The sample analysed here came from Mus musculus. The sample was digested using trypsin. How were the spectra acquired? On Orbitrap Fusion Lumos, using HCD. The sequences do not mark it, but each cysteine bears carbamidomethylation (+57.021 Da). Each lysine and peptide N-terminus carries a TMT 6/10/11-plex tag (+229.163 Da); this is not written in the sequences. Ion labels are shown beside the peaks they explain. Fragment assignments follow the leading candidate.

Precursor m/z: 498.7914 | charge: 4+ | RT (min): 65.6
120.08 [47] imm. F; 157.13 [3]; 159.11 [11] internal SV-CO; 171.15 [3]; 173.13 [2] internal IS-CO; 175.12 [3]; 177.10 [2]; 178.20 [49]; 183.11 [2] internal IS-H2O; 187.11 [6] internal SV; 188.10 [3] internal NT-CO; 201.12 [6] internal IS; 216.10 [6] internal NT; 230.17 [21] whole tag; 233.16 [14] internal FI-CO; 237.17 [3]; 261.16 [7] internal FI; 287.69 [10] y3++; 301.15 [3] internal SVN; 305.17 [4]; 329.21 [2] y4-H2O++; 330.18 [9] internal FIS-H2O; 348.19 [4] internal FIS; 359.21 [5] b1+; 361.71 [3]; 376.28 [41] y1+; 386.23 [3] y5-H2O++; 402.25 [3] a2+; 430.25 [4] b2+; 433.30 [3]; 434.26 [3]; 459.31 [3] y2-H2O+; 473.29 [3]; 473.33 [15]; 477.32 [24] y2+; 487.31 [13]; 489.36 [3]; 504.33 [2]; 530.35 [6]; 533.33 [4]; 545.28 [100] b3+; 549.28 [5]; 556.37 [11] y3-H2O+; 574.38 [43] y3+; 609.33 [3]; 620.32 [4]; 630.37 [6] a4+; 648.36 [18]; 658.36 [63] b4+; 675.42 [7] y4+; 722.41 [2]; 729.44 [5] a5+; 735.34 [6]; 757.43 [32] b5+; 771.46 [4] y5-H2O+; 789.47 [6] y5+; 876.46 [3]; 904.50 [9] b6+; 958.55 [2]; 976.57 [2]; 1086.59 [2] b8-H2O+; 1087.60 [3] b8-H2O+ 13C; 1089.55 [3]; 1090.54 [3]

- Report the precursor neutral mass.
  Applying (m/z − 1.00728) × 4 yields 1991.136 Da.

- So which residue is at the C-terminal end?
  Lysine, i.e. K.

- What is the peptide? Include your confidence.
  EADLVFISVNTPTK
Match probability: 0.99
Close rivals: none in contention

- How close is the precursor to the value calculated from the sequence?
  The error is +1.0 ppm, given a calculated m/z of 498.7909.

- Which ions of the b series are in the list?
  b1, b2, b3, b4, b5 and b6.

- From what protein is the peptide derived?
  UDP-glucose 6-dehydrogenase (Ugdh, O70475), residues 81 to 94.